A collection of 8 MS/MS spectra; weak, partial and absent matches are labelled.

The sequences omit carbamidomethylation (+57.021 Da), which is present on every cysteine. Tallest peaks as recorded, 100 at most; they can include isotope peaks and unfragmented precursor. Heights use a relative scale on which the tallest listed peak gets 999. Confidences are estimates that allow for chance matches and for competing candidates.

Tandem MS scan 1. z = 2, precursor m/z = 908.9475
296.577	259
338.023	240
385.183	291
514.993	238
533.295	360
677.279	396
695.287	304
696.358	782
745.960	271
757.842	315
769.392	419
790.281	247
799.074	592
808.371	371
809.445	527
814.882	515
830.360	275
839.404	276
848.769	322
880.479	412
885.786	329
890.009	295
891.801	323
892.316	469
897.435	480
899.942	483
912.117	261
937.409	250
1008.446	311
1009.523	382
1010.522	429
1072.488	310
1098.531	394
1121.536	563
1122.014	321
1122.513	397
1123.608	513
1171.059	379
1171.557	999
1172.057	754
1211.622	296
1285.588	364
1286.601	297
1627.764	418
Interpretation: SYESDILEALYTDLGK
Confidence: 90%
Not ruled out: none
Mods: none | Formula: C81H125N17O30 | Calculated monoisotopic mass: 1815.8778 Da | Error: +1.4 ppm | Neutral mass: 1815.880 Da
Marked peaks: y5 at 533.295, y6 at 696.358, y7 at 809.445, y8 at 880.479, y9 at 1009.523, b6 at 695.287, b7 at 808.371, b8 at 937.409, b9 at 1008.446, b10 at 1121.536, b6-H2O at 677.279, precursor-H2O^2 at 899.942, y9 isotope at 1010.522

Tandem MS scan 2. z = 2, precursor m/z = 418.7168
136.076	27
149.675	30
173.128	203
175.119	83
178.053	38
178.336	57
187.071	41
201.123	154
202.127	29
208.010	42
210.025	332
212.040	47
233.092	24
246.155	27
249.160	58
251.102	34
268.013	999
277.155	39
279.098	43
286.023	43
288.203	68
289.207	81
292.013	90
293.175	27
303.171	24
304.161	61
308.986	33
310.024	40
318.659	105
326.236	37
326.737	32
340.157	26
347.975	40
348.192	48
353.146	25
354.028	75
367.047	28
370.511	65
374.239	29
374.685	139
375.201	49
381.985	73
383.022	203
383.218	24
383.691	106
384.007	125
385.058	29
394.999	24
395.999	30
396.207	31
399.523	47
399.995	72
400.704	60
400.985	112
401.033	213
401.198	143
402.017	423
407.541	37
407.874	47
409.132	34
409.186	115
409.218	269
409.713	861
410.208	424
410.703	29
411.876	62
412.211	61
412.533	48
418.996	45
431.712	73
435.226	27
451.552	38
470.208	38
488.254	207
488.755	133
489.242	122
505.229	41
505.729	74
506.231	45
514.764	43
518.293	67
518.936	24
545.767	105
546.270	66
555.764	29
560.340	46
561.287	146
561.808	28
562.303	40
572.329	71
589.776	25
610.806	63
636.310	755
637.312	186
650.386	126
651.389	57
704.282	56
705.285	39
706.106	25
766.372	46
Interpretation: SLFNEAR
Confidence: 90%
Not ruled out: none
Mods: none | Formula: C36H57N11O12 | Calculated monoisotopic mass: 835.4188 Da | Error: +0.3 ppm | Neutral mass: 835.419 Da
Marked peaks: y1 at 175.119, y2 at 246.155, y3 at 375.201, y4 at 489.242, y5 at 636.310, y5^2 at 318.659, b2 at 201.123, b3 at 348.192, a2 at 173.128, precursor-H2O^2 at 409.713, b2 isotope at 202.127, y5 isotope at 637.312

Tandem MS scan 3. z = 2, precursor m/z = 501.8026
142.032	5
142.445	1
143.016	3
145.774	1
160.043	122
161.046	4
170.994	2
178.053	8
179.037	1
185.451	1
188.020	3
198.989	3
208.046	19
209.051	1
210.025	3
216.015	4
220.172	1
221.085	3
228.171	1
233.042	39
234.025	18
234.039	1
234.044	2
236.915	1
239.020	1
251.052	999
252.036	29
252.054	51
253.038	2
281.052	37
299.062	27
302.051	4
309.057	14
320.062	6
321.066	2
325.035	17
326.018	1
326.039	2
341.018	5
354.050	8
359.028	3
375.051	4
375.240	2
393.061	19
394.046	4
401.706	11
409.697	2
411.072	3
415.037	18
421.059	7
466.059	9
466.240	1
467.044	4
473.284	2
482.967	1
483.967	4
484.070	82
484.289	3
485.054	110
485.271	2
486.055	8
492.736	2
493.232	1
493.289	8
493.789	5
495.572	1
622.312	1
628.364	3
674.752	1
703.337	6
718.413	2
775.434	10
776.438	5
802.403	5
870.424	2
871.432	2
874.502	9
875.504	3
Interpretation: KVFPELAAK
Confidence: 60%
Not ruled out: none
Neutral mass: 1001.591 Da
Marked peaks: y6 at 628.364, y7 at 775.434, y8 at 874.502, b2 at 228.171, b3 at 375.240, precursor-NH3^2 at 493.289, precursor-NH3^2 isotope at 493.789, y7 isotope at 776.438, y8 isotope at 875.504

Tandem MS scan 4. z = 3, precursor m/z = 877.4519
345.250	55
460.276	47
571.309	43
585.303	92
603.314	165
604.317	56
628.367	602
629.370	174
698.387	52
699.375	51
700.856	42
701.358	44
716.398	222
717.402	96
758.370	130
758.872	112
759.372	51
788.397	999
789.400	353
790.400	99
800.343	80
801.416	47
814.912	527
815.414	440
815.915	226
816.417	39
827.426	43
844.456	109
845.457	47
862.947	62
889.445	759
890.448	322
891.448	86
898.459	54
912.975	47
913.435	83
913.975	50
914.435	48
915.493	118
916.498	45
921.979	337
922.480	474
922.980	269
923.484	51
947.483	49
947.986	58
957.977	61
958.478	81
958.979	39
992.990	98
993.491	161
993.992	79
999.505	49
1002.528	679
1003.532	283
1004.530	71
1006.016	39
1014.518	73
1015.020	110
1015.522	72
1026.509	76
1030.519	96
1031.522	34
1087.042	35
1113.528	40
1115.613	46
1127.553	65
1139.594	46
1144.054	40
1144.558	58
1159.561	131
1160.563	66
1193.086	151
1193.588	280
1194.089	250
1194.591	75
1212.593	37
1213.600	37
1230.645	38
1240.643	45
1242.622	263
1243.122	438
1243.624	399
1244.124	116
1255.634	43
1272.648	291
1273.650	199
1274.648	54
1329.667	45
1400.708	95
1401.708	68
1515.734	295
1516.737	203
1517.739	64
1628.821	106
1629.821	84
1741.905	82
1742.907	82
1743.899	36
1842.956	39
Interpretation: ELFNVIQADEIGADIITCPADVVK
Confidence: 99%
Not ruled out: none
Mods: only the fixed ones | Formula: C116H188N28O39S | Calculated monoisotopic mass: 2629.3309 Da | Error: +1.1 ppm | Neutral mass: 2629.334 Da
Marked peaks: y3 at 345.250, y4 at 460.276, y6 at 628.367, y7 at 788.397, y8 at 889.445, y9 at 1002.528, y10 at 1115.613, y11 at 1230.645, y18^2 at 957.977, y19^2 at 1014.518, b5 at 603.314, b6 at 716.398, b7 at 844.456, b8 at 915.493, b9 at 1030.519, b10 at 1159.561, b11 at 1272.648, b12 at 1329.667, b13 at 1400.708, b14 at 1515.734, b15 at 1628.821, b16 at 1741.905, b17 at 1842.956, y19-NH3^2 at 1006.016, b5-H2O at 585.303, b6-H2O at 698.387, b6-NH3 at 699.375, b7-NH3 at 827.426, b8-NH3 at 898.459, b5 isotope at 604.317, y6 isotope at 629.370, b6 isotope at 717.402, y7 isotope at 789.400, y7 2nd isotope at 790.400, b7 isotope at 845.457, y8 isotope at 890.448, y8 2nd isotope at 891.448, b8 isotope at 916.498, y18^2 isotope at 958.478, y18^2 2nd isotope at 958.979, y9 isotope at 1003.532, y9 2nd isotope at 1004.530, y19^2 isotope at 1015.020, y19^2 2nd isotope at 1015.522, b9 isotope at 1031.522, b10 isotope at 1160.563, b11 isotope at 1273.650, b11 2nd isotope at 1274.648, b13 isotope at 1401.708, b14 isotope at 1516.737, b14 2nd isotope at 1517.739, b15 isotope at 1629.821, b16 isotope at 1742.907, b16 2nd isotope at 1743.899

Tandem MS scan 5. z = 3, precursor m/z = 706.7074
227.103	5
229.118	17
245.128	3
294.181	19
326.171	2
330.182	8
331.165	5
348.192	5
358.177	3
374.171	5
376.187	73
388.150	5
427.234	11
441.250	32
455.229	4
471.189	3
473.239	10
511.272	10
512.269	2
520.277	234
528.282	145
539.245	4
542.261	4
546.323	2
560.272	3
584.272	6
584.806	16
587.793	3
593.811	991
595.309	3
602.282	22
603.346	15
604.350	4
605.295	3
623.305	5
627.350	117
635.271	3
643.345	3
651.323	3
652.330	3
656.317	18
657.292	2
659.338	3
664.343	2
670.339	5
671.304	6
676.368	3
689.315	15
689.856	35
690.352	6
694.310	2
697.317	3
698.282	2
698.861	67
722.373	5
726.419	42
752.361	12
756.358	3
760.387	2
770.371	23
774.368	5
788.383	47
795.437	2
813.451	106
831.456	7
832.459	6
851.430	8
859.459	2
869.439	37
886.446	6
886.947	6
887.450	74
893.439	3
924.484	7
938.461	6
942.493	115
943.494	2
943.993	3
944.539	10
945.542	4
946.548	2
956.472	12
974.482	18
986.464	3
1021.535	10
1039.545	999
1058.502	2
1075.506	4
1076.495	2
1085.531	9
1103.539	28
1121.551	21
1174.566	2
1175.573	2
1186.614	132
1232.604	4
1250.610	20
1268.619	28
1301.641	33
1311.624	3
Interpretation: EEINALYNQVIEVGQALSK
Confidence: 45%
Not ruled out: VIYHRVVEM[Oxidation]LEEGQAISK isolated at M+1 (prob. 15%)
More than one sequence is compatible with the scan.
Neutral mass: 2117.100 Da
Marked peaks (best match): y5 at 546.323, y6 at 603.346, y8 at 831.456, y9 at 944.539, b6 at 670.339, b9 at 1075.506, b10 at 1174.566, y8-H2O at 813.451, b5-H2O at 539.245, b6-H2O at 652.330, y6 isotope at 604.350, y8 isotope at 832.459, y9 isotope at 945.542, y9 2nd isotope at 946.548, b10 isotope at 1175.573

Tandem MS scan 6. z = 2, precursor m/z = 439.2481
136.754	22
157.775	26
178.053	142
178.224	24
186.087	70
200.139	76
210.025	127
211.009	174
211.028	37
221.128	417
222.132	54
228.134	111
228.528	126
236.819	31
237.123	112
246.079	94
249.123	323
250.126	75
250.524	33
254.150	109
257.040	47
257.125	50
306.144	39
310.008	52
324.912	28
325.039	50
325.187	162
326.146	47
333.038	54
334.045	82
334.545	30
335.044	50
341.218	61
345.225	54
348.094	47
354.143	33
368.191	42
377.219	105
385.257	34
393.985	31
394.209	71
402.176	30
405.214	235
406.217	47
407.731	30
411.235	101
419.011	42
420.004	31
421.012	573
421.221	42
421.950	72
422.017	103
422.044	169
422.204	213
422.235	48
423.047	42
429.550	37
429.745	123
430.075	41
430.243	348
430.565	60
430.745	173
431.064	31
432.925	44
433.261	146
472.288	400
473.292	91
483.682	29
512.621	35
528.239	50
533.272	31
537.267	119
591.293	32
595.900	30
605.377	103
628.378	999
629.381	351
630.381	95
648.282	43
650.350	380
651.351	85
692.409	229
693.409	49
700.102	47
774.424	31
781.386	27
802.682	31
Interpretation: NASFIIGR
Confidence: 80%
Not ruled out: none
Neutral mass: 876.482 Da
Marked peaks: y3 at 345.225, y5 at 605.377, y6 at 692.409, b2 at 186.087, b5 at 533.272, b4-H2O at 402.176, precursor-H2O^2 at 430.243, precursor-H2O^2 isotope at 430.745, y6 isotope at 693.409

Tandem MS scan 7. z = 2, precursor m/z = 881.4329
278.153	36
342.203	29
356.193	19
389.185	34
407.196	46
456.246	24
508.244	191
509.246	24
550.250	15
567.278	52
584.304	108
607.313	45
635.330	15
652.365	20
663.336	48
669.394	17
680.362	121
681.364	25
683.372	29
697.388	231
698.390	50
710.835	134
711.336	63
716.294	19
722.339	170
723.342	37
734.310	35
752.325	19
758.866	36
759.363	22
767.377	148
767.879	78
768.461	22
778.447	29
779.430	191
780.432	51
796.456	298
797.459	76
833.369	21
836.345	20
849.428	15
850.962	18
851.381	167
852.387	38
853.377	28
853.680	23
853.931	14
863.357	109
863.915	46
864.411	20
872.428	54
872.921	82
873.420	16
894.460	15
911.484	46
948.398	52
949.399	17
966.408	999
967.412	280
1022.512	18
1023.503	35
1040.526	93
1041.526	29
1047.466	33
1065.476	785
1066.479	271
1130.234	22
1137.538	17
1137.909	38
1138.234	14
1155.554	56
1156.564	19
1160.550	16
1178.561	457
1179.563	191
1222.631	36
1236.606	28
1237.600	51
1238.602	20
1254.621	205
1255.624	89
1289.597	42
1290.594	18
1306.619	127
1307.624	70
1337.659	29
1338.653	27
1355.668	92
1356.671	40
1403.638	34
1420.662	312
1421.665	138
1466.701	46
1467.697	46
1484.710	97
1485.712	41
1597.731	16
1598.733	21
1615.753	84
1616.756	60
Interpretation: DLINQLVDEDVTEMK
Confidence: 99%
Not ruled out: none
Mods: none | Formula: C74H124N18O29S | Calculated monoisotopic mass: 1760.8502 Da | Error: +0.6 ppm | Neutral mass: 1760.851 Da
Marked peaks: y2 at 278.153, y3 at 407.196, y4 at 508.244, y5 at 607.313, y6 at 722.339, y7 at 851.381, y8 at 966.408, y9 at 1065.476, y10 at 1178.561, y11 at 1306.619, y12 at 1420.662, y12^2 at 710.835, y13^2 at 767.377, b3 at 342.203, b4 at 456.246, b5 at 584.304, b6 at 697.388, b7 at 796.456, b8 at 911.484, b9 at 1040.526, b10 at 1155.554, b11 at 1254.621, b12 at 1355.668, b13 at 1484.710, b14 at 1615.753, y3-H2O at 389.185, y7-H2O at 833.369, y8-H2O at 948.398, y9-H2O at 1047.466, y10-H2O at 1160.550, y11-NH3 at 1289.597, y12-NH3 at 1403.638, y13-NH3^2 at 758.866, b5-NH3 at 567.278, b6-NH3 at 680.362, b7-H2O at 778.447, b7-NH3 at 779.430, b8-NH3 at 894.460, b9-H2O at 1022.512, b9-NH3 at 1023.503, b10-H2O at 1137.538, b11-H2O at 1236.606, b11-NH3 at 1237.600, b12-H2O at 1337.659, b13-H2O at 1466.701, b14-H2O at 1597.731, b14-NH3 at 1598.733, a6 at 669.394, a7 at 768.461, precursor-H2O^2 at 872.428, precursor-NH3^2 at 872.921, INQ internal at 356.193, y4 isotope at 509.246, b6-NH3 isotope at 681.364, b6 isotope at 698.390, y12^2 isotope at 711.336, y6 isotope at 723.342, y13-NH3^2 isotope at 759.363, y13^2 isotope at 767.879, b7-NH3 isotope at 780.432, b7 isotope at 797.459, y7 isotope at 852.387, precursor-NH3^2 isotope at 873.420, y8-H2O isotope at 949.399, y8 isotope at 967.412, b9 isotope at 1041.526, y9 isotope at 1066.479, b10 isotope at 1156.564, y10 isotope at 1179.563, b11-NH3 isotope at 1238.602, b11 isotope at 1255.624, y11-NH3 isotope at 1290.594, y11 isotope at 1307.624, b12-H2O isotope at 1338.653, b12 isotope at 1356.671, y12 isotope at 1421.665, b13-H2O isotope at 1467.697, b13 isotope at 1485.712, b14 isotope at 1616.756

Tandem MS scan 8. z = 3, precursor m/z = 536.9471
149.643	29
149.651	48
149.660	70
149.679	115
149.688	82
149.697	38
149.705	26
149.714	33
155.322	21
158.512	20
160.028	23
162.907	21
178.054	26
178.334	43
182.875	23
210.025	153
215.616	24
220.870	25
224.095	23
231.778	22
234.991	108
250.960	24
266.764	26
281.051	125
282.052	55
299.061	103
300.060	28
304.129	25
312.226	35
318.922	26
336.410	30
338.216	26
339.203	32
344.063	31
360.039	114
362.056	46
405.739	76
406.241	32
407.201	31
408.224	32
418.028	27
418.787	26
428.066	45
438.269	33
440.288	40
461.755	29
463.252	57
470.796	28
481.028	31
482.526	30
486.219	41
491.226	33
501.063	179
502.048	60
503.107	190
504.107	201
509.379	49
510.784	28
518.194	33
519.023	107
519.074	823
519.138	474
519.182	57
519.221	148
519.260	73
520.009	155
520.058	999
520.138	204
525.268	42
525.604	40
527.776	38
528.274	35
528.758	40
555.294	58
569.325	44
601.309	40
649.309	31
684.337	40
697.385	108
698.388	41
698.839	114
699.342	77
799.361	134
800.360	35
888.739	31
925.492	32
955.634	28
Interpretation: VLVGAEQLDEFFNK
Confidence: 90%
Not ruled out: none
Mods: none | Formula: C74H113N17O23 | Calculated monoisotopic mass: 1607.8195 Da | Error: -0.0 ppm | Neutral mass: 1607.819 Da
Marked peaks: y3 at 408.224, y4 at 555.294, y5 at 684.337, y6 at 799.361, y11^2 at 649.309, y12^2 at 698.839, b3 at 312.226, b5 at 440.288, b6 at 569.325, b7 at 697.385, b9 at 925.492, b7 isotope at 698.388, y12^2 isotope at 699.342, y6 isotope at 800.360

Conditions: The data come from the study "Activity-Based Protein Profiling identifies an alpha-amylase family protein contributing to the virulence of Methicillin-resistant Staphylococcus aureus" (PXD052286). The sample analysed here came from Staphylococcus aureus. Sample details: strain: USA300 JE2; material: cells; medium: tryptic soy agar with 100 mM MgCl2; time: 24 h growth; extract: streptavidin enrichment of probe-labelled proteins. Digestion protease: trypsin. Spectra were acquired by CID fragmentation; the instrument was LTQ Orbitrap.